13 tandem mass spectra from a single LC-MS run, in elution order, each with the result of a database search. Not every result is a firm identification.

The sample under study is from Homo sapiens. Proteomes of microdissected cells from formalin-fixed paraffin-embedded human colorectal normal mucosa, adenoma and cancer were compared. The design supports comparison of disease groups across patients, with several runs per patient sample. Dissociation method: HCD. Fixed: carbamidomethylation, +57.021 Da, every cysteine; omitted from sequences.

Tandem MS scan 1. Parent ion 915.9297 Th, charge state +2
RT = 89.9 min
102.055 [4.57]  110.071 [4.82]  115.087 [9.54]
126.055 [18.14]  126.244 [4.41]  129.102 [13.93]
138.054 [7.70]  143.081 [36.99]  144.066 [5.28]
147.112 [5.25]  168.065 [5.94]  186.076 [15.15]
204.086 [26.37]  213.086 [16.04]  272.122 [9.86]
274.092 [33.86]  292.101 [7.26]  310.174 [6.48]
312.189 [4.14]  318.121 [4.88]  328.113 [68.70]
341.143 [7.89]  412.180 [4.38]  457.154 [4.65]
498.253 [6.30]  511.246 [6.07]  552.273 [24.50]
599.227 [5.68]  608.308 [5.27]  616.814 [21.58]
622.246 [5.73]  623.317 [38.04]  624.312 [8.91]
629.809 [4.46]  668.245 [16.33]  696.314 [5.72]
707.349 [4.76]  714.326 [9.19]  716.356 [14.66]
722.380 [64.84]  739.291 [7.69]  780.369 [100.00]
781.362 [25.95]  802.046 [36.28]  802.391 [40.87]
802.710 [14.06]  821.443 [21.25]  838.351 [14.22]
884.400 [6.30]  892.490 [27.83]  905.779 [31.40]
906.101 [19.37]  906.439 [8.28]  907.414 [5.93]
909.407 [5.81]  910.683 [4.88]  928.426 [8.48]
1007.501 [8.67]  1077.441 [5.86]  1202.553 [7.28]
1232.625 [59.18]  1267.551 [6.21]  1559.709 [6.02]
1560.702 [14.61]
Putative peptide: AAEPDDPQDAVVANQYK, 99%
Identified fragments:
  102.055 immonium E
  115.087 a2
  129.102 y1-H2O
  143.081 b2
  147.112 y1
  213.086 int PD
  272.122 b3
  310.174 y2
  328.113 int PDD
  341.143 int DPQ
  412.180 int PQDA
  457.154 int EPDD
  511.246 int PQDAV
  552.273 y4
  599.227 b6
  608.308 y11-NH3++
  616.814 y11++
  623.317 y5
  668.245 int PDDPQD
  722.380 y6
  780.369 y14++
  821.443 y7
  892.490 y8
  907.414 precursor-NH3++
  1007.501 y9
  1232.625 y11
  1559.709 y14

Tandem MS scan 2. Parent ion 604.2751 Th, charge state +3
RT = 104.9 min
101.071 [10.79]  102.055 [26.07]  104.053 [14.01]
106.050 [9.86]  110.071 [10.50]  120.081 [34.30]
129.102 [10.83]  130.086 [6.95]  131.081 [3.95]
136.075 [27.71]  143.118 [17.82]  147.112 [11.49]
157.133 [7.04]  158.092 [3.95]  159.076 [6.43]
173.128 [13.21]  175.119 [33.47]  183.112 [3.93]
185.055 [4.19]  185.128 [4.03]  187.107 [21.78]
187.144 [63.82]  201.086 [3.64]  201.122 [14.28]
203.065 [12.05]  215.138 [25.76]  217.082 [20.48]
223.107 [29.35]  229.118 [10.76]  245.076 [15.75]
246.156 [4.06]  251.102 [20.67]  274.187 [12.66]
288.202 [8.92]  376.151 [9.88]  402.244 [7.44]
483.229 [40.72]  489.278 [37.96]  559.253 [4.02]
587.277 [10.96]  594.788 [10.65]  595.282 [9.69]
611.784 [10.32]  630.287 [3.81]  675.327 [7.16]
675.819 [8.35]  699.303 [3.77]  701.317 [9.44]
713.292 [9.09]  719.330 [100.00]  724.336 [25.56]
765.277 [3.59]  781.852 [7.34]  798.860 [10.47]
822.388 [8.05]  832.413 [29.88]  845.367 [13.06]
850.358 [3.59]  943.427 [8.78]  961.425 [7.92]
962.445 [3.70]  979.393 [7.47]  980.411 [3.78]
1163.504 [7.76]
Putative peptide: TLSGMSASDELDDSQVR, 99%
Identified fragments:
  101.071 immonium Q
  102.055 immonium E
  104.053 immonium M
  158.092 y1-NH3
  175.119 y1
  187.144 a2
  215.138 b2
  274.187 y2
  402.244 y3
  489.278 y4
  559.253 b6-H2O
  587.277 y5-NH3
  630.287 b7-H2O
  701.317 y6-H2O
  719.330 y6
  832.413 y7
  850.358 b9
  979.393 b10
  1163.504 y10

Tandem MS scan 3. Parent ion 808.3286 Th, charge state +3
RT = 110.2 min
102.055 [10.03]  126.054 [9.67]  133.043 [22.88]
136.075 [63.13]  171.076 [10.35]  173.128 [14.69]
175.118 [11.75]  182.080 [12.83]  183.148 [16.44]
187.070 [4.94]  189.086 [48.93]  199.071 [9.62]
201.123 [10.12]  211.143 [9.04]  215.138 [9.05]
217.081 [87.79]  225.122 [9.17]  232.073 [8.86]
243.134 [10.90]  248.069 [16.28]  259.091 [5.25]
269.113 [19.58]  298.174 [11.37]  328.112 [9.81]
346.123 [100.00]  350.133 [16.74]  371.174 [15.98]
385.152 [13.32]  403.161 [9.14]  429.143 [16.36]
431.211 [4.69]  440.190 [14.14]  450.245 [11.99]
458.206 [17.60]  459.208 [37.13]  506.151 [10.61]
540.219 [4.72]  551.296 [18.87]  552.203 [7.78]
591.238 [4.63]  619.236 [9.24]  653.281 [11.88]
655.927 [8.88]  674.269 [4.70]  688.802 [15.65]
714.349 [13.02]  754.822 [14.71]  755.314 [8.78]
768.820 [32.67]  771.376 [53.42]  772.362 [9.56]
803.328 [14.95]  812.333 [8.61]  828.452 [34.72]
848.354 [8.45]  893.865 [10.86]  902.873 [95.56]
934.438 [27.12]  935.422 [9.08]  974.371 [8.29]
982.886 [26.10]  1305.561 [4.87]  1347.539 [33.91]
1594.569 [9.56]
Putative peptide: SEELCPLSCPPHSHYEACSY, 90%
Identified fragments:
  102.055 immonium E
  133.043 immonium C(cam)
  136.075 immonium Y
  173.128 int LS-CO
  182.080 y1
  183.148 int PL-CO
  189.086 a2
  199.071 b2-H2O
  201.123 int LS
  211.143 int PL
  215.138 int EL-CO
  217.081 b2
  225.122 int EL-H2O
  232.073 int AC
  243.134 int EL
  248.069 int SC
  259.091 int EE
  269.113 y2
  298.174 int PLS
  328.112 b3-H2O
  346.123 b3
  371.174 int LCP
  385.152 int ELC-H2O
  403.161 int ELC
  429.143 y3
  431.211 a4
  458.206 int CPLS
  459.208 b4
  619.236 b5
  674.269 y11++
  893.865 y15-H2O++
  902.873 y15++
  982.886 y16++
  1347.539 y11

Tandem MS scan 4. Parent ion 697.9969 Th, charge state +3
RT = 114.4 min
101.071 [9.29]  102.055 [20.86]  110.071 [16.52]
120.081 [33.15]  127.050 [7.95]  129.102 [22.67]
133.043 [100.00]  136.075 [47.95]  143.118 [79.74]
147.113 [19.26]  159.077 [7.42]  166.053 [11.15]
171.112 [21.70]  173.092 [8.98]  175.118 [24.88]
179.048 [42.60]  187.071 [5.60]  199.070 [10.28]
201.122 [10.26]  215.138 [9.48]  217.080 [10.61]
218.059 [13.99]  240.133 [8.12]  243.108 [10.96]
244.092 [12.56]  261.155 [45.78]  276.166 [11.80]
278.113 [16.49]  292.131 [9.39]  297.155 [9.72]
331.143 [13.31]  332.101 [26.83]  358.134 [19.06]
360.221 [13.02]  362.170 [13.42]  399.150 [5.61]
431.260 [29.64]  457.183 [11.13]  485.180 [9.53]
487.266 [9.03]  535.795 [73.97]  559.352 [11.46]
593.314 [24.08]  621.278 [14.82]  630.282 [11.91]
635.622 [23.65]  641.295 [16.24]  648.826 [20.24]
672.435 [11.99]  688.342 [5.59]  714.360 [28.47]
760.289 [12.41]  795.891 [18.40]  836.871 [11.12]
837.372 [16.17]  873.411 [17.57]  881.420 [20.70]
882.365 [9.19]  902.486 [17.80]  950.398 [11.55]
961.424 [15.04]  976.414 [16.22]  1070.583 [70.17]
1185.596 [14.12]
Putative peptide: GLCGNYNQDPADDLKAVGGK, 99%
Identified fragments:
  101.071 immonium Q
  129.102 y1-H2O
  133.043 immonium C(cam)
  136.075 immonium Y
  143.118 a2
  147.113 y1
  159.077 int AD-CO
  171.112 b2
  187.071 int AD
  218.059 int CG
  243.108 int NQ
  244.092 int QD
  261.155 y3
  278.113 int NY
  331.143 b3
  332.101 int CGN
  358.134 int NQD
  360.221 y4
  399.150 int DPAD
  431.260 y5
  485.180 b5-NH3
  487.266 y10++
  535.795 y11++
  559.352 y6
  593.314 y12++
  641.295 y18+++
  648.826 y13-NH3++
  672.435 y7
  714.360 y14++
  795.891 y15++
  881.420 y17++
  902.486 y9
  961.424 y18++
  1070.583 y11
  1185.596 y12

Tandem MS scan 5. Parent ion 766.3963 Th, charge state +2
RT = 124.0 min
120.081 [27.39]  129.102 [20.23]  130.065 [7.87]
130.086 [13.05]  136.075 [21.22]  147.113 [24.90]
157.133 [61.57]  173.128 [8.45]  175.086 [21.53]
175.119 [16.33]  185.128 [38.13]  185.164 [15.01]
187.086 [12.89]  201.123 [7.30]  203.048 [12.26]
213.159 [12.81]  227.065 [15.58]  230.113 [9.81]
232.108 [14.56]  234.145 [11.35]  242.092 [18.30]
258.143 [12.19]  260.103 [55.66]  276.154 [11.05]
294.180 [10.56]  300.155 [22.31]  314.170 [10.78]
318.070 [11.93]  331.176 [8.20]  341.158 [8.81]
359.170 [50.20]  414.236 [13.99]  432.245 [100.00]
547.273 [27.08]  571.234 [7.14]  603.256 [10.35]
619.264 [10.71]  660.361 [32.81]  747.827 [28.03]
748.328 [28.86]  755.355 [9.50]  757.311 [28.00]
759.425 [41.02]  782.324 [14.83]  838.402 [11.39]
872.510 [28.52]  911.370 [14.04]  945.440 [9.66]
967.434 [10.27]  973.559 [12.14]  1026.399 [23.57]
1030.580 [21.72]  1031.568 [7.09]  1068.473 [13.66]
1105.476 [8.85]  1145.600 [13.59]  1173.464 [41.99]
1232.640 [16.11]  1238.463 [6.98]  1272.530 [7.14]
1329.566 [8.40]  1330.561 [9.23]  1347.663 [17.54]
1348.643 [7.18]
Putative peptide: ALDSDGTLVLDPTSK, 99%
Identified fragments:
  129.102 y1-H2O
  130.086 y1-NH3
  147.113 y1
  157.133 a2
  185.128 b2
  185.164 int LV-CO
  213.159 int LV
  234.145 y2
  300.155 b3
  414.236 y4-H2O
  432.245 y4
  547.273 y5
  660.361 y6
  755.355 b8-H2O
  759.425 y7
  872.510 y8
  973.559 y9
  1030.580 y10
  1145.600 y11
  1232.640 y12
  1347.663 y13

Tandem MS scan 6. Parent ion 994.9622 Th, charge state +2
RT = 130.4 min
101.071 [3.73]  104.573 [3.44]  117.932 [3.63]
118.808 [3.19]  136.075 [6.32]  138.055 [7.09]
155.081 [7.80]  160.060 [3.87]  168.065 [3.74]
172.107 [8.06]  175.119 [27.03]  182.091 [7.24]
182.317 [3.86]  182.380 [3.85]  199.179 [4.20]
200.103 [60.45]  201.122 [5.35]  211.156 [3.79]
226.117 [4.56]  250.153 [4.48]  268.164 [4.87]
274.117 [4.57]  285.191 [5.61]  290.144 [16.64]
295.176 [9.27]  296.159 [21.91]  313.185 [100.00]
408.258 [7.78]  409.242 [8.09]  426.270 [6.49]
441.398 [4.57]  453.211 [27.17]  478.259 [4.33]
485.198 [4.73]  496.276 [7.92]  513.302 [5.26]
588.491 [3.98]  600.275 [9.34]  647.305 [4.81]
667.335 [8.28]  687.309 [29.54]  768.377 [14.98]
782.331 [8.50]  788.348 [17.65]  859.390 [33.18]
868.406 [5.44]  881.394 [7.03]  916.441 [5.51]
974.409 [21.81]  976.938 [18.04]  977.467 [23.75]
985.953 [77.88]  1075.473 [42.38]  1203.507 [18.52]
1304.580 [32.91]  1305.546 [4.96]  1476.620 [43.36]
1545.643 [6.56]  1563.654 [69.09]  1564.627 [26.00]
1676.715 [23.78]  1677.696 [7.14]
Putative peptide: QALLSGDTQTDATSFYDR, 99%
Identified fragments:
  101.071 a1
  136.075 immonium Y
  172.107 a2
  175.119 y1
  182.091 b2-H2O
  200.103 b2
  201.122 int LS
  285.191 a3
  290.144 y2
  295.176 b3-H2O
  296.159 b3-NH3
  313.185 b3
  408.258 b4-H2O
  409.242 b4-NH3
  426.270 b4
  453.211 y3
  496.276 b5-NH3
  513.302 b5
  600.275 y4
  667.335 b7-H2O
  687.309 y5
  768.377 b8-H2O
  782.331 y14++
  788.348 y6
  859.390 y7
  974.409 y8
  985.953 precursor-H2O++
  1075.473 y9
  1203.507 y10
  1304.580 y11
  1476.620 y13
  1545.643 y14-H2O
  1563.654 y14
  1676.715 y15

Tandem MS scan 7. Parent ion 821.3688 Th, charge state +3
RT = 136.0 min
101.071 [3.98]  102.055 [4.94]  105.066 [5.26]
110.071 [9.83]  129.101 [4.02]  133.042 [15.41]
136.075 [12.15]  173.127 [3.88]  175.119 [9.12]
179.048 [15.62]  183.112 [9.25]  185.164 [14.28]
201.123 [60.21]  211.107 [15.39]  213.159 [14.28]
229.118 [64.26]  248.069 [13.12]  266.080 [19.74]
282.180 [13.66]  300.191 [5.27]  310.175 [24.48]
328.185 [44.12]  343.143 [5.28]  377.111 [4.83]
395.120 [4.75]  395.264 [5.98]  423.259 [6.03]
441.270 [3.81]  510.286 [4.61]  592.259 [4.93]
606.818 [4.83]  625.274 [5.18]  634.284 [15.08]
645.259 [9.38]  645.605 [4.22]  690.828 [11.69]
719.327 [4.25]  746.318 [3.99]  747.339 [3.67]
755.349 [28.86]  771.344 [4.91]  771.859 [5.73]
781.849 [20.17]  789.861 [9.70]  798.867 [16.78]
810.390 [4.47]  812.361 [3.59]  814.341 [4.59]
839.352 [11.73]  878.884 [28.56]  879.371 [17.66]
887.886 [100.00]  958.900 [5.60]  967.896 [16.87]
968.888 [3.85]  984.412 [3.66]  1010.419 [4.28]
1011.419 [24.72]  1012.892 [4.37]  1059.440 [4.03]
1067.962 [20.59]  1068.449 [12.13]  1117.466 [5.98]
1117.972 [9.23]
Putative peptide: EVVLSCPN(deam)GGSLTHTYTHIESC, 99%
Identified fragments:
  102.055 a1
  110.071 immonium H
  133.042 immonium C(cam)
  136.075 immonium Y
  179.048 y1
  185.164 int VL-CO
  201.123 a2
  211.107 b2-H2O
  213.159 int VL
  229.118 b2
  248.069 y2-H2O
  266.080 y2
  300.191 a3
  310.175 b3-H2O
  328.185 b3
  377.111 y3-H2O
  395.120 y3
  423.259 b4-H2O
  441.270 b4
  510.286 b5-H2O
  645.259 y5
  746.318 y6
  781.849 y14++
  839.352 y15++
  878.884 y16-H2O++
  879.371 y16-NH3++
  887.886 y16++
  958.900 y17-H2O++
  967.896 y17++
  1010.419 y8
  1011.419 y18++
  1059.440 y19-NH3++
  1067.962 y19++

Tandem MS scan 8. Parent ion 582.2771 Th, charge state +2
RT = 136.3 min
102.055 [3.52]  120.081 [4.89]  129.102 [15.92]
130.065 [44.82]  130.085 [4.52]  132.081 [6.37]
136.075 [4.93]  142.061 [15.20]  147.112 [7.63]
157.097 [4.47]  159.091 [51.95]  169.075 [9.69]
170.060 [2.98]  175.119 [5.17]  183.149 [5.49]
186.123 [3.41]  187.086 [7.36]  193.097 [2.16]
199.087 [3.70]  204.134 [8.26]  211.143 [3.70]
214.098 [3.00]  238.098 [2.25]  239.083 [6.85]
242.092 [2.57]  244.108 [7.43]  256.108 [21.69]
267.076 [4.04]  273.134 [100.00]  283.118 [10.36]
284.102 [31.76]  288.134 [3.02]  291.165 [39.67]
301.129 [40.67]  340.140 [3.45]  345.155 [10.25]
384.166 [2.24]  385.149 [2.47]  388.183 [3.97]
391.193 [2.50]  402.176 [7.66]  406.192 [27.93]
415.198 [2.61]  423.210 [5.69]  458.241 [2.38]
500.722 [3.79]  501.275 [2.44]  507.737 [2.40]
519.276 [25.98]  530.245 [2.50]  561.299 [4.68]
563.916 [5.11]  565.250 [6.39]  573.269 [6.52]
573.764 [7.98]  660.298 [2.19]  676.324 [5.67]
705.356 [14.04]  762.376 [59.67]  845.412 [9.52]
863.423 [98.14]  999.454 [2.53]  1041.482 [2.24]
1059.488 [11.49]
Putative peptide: NWTGWLDSGK, 99%
Identified fragments:
  129.102 y1-H2O
  130.085 y1-NH3
  147.112 y1
  159.091 immonium W
  186.123 y2-H2O
  204.134 y2
  244.108 int GW
  273.134 a2
  283.118 b2-H2O
  284.102 b2-NH3
  288.134 int WT
  291.165 y3
  301.129 b2
  345.155 int WTG
  384.166 b3-H2O
  385.149 b3-NH3
  388.183 y4-H2O
  402.176 b3
  406.192 y4
  415.198 int WLD
  423.210 y8-H2O++
  458.241 int TGWL
  519.276 y5
  573.269 precursor-H2O++
  573.764 precursor-NH3++
  705.356 y6
  762.376 y7
  845.412 y8-H2O
  863.423 y8

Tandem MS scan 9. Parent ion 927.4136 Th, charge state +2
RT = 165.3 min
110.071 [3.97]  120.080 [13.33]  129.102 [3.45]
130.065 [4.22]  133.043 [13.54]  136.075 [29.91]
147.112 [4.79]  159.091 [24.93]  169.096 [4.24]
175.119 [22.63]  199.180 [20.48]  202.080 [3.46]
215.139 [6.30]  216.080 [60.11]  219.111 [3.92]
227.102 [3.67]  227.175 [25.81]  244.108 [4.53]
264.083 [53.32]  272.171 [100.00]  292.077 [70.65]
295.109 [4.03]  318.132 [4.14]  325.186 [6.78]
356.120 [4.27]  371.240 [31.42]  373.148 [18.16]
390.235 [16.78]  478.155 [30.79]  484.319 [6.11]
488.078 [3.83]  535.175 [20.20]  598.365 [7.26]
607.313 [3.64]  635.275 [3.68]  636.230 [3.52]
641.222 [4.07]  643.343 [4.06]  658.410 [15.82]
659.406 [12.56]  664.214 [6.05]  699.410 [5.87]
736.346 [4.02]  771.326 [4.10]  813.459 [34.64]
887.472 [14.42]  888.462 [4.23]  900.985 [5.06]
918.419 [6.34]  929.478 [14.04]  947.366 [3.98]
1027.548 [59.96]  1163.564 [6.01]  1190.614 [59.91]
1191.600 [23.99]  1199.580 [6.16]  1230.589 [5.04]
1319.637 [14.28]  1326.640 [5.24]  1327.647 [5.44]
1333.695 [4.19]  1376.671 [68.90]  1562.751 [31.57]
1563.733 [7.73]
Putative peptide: CMWGEYVDNTNLVPR, 90%
Identified fragments:
  133.043 a1
  136.075 immonium Y
  159.091 immonium W
  175.119 y1
  244.108 int WG
  264.083 a2
  272.171 y2
  292.077 b2
  371.240 y3
  373.148 int WGE
  478.155 b3
  484.319 y4
  535.175 b4
  598.365 y5
  664.214 b5
  699.410 y6
  813.459 y7
  918.419 precursor-H2O++
  1027.548 y9
  1190.614 y10
  1319.637 y11
  1376.671 y12
  1562.751 y13

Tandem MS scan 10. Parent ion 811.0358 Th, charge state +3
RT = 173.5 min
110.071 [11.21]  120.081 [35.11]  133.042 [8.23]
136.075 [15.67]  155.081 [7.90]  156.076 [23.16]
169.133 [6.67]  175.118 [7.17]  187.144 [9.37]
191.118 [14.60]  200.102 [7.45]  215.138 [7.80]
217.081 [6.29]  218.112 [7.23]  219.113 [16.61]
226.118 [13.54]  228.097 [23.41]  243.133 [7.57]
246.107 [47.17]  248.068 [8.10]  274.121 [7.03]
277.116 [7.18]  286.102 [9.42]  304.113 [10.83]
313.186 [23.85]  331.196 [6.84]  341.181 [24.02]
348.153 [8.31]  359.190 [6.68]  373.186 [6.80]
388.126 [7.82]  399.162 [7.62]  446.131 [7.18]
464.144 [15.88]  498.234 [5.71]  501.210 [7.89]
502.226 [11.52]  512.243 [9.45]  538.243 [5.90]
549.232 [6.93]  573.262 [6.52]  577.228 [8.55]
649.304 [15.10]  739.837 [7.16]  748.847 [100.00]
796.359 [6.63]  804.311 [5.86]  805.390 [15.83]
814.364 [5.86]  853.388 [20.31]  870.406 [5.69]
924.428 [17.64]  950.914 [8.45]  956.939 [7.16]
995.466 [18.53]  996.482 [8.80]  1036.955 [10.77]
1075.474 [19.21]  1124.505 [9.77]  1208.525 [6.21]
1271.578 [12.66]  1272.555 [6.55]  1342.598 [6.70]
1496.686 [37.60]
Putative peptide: SGTICSSELPGAFEAAGFHLNEH, 99%
Identified fragments:
  110.071 immonium H
  120.081 immonium F
  133.042 immonium C(cam)
  155.081 int PG
  156.076 y1
  187.144 int TI-CO
  191.118 int AF-CO
  200.102 int AAG
  215.138 int TI
  217.081 int SE
  218.112 a3
  219.113 int AF
  226.118 int PGA
  228.097 b3-H2O
  243.133 int EL
  246.107 b3
  248.068 int CS
  274.121 int IC
  277.116 int FE
  286.102 int SSE-H2O
  304.113 int SSE
  331.196 a4
  341.181 b4-H2O
  348.153 int AFE
  359.190 b4
  373.186 int PGAF
  399.162 y3
  464.144 int CSSE
  498.234 y9++
  501.210 b5-H2O
  502.226 int PGAFE
  512.243 y4
  573.262 int PGAFEA
  649.304 y5
  739.837 y14-H2O++
  748.847 y14++
  804.311 b8-H2O
  805.390 y15++
  853.388 y7
  924.428 y8
  956.939 y18++
  995.466 y9
  1036.955 y19++
  1124.505 y10
  1271.578 y11
  1342.598 y12
  1496.686 y14

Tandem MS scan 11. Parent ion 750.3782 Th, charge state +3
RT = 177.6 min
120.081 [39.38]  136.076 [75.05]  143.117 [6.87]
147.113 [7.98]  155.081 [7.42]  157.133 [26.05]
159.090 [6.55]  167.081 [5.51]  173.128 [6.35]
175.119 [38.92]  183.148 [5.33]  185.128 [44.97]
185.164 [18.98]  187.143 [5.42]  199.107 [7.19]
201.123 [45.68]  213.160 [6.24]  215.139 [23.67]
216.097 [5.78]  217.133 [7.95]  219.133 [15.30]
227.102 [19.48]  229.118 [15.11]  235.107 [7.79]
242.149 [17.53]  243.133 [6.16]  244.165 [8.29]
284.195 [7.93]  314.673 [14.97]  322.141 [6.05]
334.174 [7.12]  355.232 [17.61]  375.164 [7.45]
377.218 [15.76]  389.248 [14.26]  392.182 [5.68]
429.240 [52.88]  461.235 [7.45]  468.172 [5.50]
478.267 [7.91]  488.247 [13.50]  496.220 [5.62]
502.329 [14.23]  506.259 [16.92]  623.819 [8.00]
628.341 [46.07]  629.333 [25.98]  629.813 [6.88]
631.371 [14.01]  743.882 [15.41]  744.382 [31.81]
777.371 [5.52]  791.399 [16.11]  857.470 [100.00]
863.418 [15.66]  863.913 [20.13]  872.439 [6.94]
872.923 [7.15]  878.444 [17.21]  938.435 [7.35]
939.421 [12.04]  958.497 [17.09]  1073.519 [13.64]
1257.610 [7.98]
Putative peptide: LAGYTPFANGPSDTPEEILTR, 90%
Identified fragments:
  120.081 immonium F
  136.076 immonium Y
  155.081 int GP
  157.133 a2
  175.119 y1
  185.128 b2
  187.143 int LT-CO
  199.107 int TP
  215.139 int LT
  227.102 int PE
  242.149 b3
  243.133 int EI
  322.141 int GYT
  389.248 y3
  429.240 y7++
  478.267 a5
  488.247 b5-H2O
  502.329 y4
  506.259 b5
  631.371 y5
  744.382 precursor-H2O+++
  857.470 y7
  863.418 y16-H2O++
  863.913 y16-NH3++
  872.439 y16++
  1257.610 y11

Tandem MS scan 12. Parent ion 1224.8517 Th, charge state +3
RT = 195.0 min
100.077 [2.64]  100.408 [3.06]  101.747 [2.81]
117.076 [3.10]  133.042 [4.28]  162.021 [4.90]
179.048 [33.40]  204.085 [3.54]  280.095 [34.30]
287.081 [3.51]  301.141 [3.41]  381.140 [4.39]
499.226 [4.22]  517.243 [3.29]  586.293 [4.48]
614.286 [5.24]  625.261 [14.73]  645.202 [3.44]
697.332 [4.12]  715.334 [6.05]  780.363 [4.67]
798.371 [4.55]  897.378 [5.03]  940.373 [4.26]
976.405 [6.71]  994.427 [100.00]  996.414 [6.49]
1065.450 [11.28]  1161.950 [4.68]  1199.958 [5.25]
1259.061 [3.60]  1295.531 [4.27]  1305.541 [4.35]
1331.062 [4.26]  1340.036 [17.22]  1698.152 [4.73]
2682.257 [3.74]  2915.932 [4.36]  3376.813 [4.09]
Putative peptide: GSCPTCPEDRLEQYEGPGFCGPLAPGTGGPFTTC, 60%; other, 40%
Identified fragments:
  133.042 immonium C(cam)
  179.048 y1
  280.095 y2
  287.081 b3-H2O
  381.140 y3
  625.261 y5
  645.202 b6-H2O
  897.378 y9
  940.373 b16++
  976.405 y10-H2O
  994.427 y10
  1065.450 y11
  1161.950 b20-H2O++
  1295.531 b23-H2O++
  1331.062 b24-H2O++

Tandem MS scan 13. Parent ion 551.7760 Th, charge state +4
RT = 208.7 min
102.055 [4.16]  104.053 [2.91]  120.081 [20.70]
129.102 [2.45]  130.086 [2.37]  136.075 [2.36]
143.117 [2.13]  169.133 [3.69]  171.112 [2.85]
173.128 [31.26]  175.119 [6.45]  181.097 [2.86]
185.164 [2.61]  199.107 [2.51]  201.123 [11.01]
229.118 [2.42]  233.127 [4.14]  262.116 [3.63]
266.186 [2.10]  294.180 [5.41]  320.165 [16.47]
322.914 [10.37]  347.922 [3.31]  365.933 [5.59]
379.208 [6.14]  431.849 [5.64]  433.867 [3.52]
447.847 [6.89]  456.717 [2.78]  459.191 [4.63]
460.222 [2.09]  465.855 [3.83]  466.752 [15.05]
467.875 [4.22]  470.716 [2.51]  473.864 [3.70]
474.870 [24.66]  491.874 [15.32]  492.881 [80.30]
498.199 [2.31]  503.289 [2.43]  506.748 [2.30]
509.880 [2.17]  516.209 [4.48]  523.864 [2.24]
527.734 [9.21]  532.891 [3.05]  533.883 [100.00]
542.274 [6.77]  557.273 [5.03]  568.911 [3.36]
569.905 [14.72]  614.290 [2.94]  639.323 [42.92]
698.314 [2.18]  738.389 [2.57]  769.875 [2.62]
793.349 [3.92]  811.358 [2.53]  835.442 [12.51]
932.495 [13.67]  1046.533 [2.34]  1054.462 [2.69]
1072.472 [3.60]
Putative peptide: SLPTMEGPPTFNPPVPYFGR, 90%
Identified fragments:
  102.055 immonium E
  104.053 immonium M
  120.081 immonium F
  136.075 immonium Y
  173.128 a2
  175.119 y1
  201.123 b2
  294.180 int PPV
  320.165 y5++
  379.208 y3
  459.191 int PTME
  466.752 y8++
  516.209 int PTMEG
  542.274 y4
  557.273 int PPTFN
  639.323 y5
  698.314 b7-H2O
  738.389 y6
  835.442 y7
  932.495 y8
  1046.533 y9